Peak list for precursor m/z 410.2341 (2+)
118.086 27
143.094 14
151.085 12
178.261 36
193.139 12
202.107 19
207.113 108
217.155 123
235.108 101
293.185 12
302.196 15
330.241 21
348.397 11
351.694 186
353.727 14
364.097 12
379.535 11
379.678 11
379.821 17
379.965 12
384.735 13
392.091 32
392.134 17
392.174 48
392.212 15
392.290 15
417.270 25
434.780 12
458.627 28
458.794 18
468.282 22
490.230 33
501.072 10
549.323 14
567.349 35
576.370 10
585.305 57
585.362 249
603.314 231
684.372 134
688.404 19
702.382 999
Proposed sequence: SFPASLVV
Assignment confidence: 0.99
Modifications: none | Elemental formula: C39H62N8O11 | Mass error: -0.2 ppm | Cleavages seen: 5 of 7 | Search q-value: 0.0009 | Protein: Integrin alpha-IIb (ITGA2B, P08514) | Residues: 785-792 | Taxon: Homo sapiens | Observed mass: 818.454 Da | Order taken from the database: S1-F2, P3-A4
Fragment annotation: 118.086 -> y1, 217.155 -> y2, 330.241 -> y3, 417.270 -> y4, 585.362 -> y6, 235.108 -> b2, 490.230 -> b5, 603.314 -> b6, 702.382 -> b7, 567.349 -> y6-H2O, 585.305 -> b6-H2O, 684.372 -> b7-H2O, 207.113 -> a2, 468.282 -> internal-PASLV

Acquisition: Material from Homo sapiens was analysed. The sample: material: brain tumor tissue; clinical group: medulloblastoma; extract: HLA class I immunoprecipitation (W6/32). Keep in mind that nobody digested this sample with a protease before measuring it. Precursors were fragmented using CID; instrument: Orbitrap Fusion Lumos.